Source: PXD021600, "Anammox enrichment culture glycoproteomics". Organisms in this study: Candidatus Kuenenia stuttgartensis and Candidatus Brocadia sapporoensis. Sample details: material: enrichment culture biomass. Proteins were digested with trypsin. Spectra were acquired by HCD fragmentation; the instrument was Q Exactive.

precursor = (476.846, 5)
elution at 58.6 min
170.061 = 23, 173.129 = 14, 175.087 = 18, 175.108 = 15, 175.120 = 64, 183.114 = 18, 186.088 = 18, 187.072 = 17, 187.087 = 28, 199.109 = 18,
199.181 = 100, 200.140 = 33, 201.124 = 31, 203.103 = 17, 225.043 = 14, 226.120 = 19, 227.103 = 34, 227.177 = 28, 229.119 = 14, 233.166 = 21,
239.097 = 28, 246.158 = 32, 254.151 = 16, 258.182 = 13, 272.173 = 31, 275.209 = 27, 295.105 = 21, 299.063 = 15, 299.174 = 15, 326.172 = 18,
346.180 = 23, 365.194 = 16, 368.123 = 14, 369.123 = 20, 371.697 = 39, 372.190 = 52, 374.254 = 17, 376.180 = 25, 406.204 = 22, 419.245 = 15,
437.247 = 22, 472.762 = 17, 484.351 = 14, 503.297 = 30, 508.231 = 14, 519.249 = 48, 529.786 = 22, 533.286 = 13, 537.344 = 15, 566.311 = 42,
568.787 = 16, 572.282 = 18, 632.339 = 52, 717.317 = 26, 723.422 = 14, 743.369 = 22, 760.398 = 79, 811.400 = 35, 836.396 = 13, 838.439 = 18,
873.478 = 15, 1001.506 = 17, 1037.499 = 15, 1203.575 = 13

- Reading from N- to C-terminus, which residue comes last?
  Arginine, R.

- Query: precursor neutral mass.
  It comes to 2379.194 Da, via (m/z − 1.00728) × 5.

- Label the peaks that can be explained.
  a2 (175.108) | y1 (175.120) | b2 (203.103) | internal NAI (299.174) | internal PEV (326.172) | internal HDD (368.123) | y6-H2O++ (371.697) | y6-NH3++ (372.190) | y3 (374.254) | b7++ (406.204) | y7++ (437.247) | y8++ (472.762) | y4 (503.297) | b9++ (519.249) | y9++ (529.786) | b10++ (568.787) | y5 (632.339) | y6-NH3 (743.369) | y6 (760.398) | b7 (811.400) | y7 (873.478) | b9 (1037.499)

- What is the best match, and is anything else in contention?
  TTLKHDDPEVWNAIQEEAKR
How sure: confident, 99%

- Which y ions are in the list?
  y1, y3, y4, y5, y6, y7, y8 and y9.